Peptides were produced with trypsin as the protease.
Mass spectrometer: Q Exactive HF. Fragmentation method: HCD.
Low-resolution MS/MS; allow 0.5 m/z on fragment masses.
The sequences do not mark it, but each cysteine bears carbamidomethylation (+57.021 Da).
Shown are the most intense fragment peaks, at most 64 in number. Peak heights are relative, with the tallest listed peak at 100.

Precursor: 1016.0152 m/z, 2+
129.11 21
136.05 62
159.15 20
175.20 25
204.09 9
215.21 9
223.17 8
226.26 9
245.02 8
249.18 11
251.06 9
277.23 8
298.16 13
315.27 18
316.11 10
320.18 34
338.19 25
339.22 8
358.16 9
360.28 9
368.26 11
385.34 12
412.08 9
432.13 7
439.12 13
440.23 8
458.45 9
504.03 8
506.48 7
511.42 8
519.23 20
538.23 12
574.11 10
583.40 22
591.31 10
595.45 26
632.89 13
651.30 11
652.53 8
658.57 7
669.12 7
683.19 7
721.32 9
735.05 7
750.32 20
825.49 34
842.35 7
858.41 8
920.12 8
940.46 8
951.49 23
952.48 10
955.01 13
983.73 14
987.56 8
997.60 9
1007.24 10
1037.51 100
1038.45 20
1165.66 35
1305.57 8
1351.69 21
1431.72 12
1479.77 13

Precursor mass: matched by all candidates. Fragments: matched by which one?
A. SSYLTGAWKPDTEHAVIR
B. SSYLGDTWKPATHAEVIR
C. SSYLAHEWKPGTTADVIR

Choice A (SSYLTGAWKPDTEHAVIR). The b and y ions that match come to 12 for A, 4 for B and 2 for C.

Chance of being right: 0.99
Annotated peaks:
1037.51  y9
136.05  imm. Y
1165.66  y10
825.49  y7
320.18  b3-H2O
595.45  y5
175.20  y1 or b2
338.19  b3
583.40  y10^2+
1351.69  y11
1038.45  y9 isotope
519.23  y9^2+
159.15  imm. W
1479.77  y13
591.31  b6-H2O
1007.24  parent-H2O^2+
458.45  y4
940.46  y8
920.12  y16-H2O^2+ or b17-H2O^2+